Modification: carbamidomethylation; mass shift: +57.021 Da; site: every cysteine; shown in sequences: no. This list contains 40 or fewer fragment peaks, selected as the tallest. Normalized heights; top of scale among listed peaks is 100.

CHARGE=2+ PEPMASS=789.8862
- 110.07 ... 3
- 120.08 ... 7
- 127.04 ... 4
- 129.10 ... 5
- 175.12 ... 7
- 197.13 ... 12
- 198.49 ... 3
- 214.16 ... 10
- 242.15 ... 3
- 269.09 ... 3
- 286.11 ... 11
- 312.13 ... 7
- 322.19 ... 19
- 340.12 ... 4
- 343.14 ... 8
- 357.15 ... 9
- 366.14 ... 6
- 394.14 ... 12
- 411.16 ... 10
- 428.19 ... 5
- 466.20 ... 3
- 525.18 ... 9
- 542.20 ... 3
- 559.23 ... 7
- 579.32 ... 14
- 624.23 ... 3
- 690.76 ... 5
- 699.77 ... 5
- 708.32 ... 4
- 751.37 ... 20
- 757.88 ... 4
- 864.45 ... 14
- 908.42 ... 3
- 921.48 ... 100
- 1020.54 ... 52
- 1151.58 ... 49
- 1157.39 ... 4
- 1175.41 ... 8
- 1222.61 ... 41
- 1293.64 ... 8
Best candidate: GNNAAMVGLGDKEFR - 99%
Modified residues: none; Formula: C66H107N21O22S; Mass error: -2.6 ppm; From protein: Phosphoinositide phospholipase C (SMACR_07277, A0A8S8ZI49); Location: 427-441; Organism: Sordaria macrospora; Measured neutral mass: 1577.758 Da; Order not shown by the fragments: G1-N3, G10-D11, K12-E13
Fragment annotation:
mz,ion
175.12,y1
322.19,y2
579.32,y4
751.37,y6
864.45,y7
921.48,y8
1020.54,y9
1151.58,y10
1222.61,y11
1293.64,y12
286.11,b3
357.15,b4
428.19,b5
559.23,b6
269.09,b3-NH3
340.12,b4-NH3
411.16,b5-NH3
542.20,b6-NH3
120.08,immonium F

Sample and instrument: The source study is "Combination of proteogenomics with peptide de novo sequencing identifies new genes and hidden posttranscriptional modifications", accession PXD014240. Taxon: Sordaria macrospora. Sample conditions: strain: R19027 (wild type); genotype: wild type; genome: PRJNA391581; material: mycelium; time: 7 days; medium: BMM liquid medium; method: trypsin digestion, pH 8. Enzyme used for proteolysis: trypsin.